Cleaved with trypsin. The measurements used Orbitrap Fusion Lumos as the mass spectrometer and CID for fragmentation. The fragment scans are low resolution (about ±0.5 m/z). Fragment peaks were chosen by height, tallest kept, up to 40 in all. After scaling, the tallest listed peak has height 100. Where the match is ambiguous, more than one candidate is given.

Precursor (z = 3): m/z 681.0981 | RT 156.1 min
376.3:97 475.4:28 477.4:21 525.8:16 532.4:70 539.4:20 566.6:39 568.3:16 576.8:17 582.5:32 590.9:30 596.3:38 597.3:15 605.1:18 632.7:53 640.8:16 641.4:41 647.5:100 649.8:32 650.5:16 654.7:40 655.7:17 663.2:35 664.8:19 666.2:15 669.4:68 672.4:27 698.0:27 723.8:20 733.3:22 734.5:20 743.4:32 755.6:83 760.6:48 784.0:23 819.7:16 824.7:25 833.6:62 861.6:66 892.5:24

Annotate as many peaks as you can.
| m/z | ion |
|---|---|
| 376.3 | y1 |
| 475.4 | y2 |
| 532.4 | y3 |
| 647.5 | y4 |
| 760.6 | y5 |
| 861.6 | y6 |
| 672.4 | y11^2 |
| 477.4 | b8^2 |
| 590.9 | b10^2 |
| 641.4 | b11^2 |
| 698.0 | b12^2 |
| 755.6 | b13^2 |
| 784.0 | b14^2 |
| 833.6 | b15^2 |
| 824.7 | b15-18^2 |

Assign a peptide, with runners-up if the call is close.
GK(tmt)LGLVGVNLTLDGVK(tmt) (99%)

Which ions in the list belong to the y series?
y1, y2, y3, y4, y5, y6 and y11.